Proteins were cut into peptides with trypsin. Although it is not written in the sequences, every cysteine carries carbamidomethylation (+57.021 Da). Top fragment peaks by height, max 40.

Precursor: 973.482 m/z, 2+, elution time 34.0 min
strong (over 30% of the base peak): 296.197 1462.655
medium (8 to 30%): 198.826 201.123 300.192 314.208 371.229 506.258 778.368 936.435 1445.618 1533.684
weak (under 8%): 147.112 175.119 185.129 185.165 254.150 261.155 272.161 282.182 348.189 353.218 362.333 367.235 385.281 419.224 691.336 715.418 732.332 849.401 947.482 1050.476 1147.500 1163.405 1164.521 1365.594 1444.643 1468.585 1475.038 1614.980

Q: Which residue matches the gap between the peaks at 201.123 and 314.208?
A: The residue mass of leucine or isoleucine (L/I) is 113.084, which matches the gap of 113.085.

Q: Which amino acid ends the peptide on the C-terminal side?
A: Lysine, i.e. K.

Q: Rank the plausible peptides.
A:
1. LSLVAPSNNNSASGQSASNK, very strong

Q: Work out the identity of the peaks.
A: 147.112 y(1)+; 261.155 y(2)+; 348.189 y(3)+; 419.224 y(4)+; 506.258 y(5)+; 691.336 y(7)+; 778.368 y(8)+; 849.401 y(9)+; 936.435 y(10)+; 1050.476 y(11)+; 1164.521 y(12)+; 1365.594 y(14)+; 1462.655 y(15)+; 1533.684 y(16)+; 201.123 b(2)+; 314.208 b(3)+; 1147.500 y(12)-NH3+; 1444.643 y(15)-H2O+; 1445.618 y(15)-NH3+; 296.197 b(3)-H2O+; 282.182 int SLV-H2O; 300.192 int SLV; 371.229 int SLVA

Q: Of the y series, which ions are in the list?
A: y1, y2, y3, y4, y5, y7, y8, y9, y10, y11, y12, y14, y15 and y16.